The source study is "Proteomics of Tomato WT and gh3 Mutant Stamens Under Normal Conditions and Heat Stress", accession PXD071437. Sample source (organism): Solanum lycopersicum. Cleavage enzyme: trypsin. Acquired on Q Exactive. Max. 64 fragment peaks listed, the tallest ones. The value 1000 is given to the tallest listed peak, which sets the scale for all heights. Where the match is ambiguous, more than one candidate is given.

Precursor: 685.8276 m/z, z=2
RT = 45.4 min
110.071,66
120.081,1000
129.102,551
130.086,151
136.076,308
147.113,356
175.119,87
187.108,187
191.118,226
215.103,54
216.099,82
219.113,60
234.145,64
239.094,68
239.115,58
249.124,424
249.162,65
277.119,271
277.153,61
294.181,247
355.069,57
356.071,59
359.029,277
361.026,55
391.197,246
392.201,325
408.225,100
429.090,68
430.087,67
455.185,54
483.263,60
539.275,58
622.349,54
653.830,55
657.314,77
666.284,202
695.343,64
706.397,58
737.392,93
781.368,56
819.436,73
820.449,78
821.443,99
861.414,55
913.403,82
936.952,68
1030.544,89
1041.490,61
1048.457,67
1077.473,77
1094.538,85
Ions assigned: y(1) at 147.113, y(2) at 234.145, y(6) at 737.392, y(9) at 1094.538, b(2) at 277.119, y(1)-18 at 129.102, y(1)-17 at 130.086, y(9)-64 at 1030.544, a(2) at 249.124, prec-64^2 at 653.830, F immonium at 120.081
Candidates, best first:
  FEEDLDKM[Oxidation]LSK	0.99
PTMs: oxidation on M8 | Intensity explained: 43% | Backbone bonds with an ion: 4 of 10 | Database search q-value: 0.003 | Protein match: Formate dehydrogenase, mitochondrial (fdh, Q5NE18) | Position in protein: 240-250 | Residues whose order the peaks leave open: F1-E2, E3-L5, D6-L9